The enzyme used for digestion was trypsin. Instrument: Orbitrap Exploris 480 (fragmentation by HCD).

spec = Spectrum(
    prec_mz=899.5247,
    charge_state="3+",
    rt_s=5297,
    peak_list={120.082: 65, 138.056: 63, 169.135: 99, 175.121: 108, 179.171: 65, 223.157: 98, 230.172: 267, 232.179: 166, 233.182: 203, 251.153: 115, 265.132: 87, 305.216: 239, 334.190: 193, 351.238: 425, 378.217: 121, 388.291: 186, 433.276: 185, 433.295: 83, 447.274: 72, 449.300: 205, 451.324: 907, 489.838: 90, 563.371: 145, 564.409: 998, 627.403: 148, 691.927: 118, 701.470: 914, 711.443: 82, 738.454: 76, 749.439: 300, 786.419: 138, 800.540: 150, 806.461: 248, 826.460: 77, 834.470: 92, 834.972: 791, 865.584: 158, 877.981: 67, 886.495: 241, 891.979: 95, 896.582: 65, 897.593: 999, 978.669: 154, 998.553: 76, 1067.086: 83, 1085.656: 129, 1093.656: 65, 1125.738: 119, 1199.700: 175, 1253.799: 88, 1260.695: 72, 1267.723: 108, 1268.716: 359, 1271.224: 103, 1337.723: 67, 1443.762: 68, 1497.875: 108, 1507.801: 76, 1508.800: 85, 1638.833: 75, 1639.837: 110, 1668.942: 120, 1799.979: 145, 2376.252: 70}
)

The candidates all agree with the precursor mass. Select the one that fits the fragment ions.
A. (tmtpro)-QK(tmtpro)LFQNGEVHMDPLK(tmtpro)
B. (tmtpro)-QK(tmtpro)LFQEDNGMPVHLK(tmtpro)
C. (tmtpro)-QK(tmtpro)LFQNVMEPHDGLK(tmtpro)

The answer is B. Matched b and y fragment ions: 14 for A, 29 for B and 14 for C.

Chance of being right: 99%
Matched peaks:
imm. F: 120.082
int HL-CO: 223.157
int HL: 251.153
tag ion: 305.216
int PVH: 334.190
y3^2: 351.238
b1: 433.276
b2^2: 433.295
int PVHL: 447.274
y5^2: 449.300
y1: 451.324
b3^2: 489.838
b4^2: 563.371
y2: 564.409
b5^2: 627.403
b6^2: 691.927
y3: 701.470
b7^2: 749.439
y11^2: 786.419
y4: 800.540
b8^2: 806.461
b9-NH3^2: 826.460
b9^2: 834.972
b2: 865.584
b10-NH3^2: 891.979
y5: 897.593
b3: 978.669
b12^2: 998.553
b13^2: 1067.086
y7: 1085.656
b4: 1125.738
y8: 1199.700
b5: 1253.799
y10: 1443.762
b7: 1497.875
b9: 1668.942
b10: 1799.979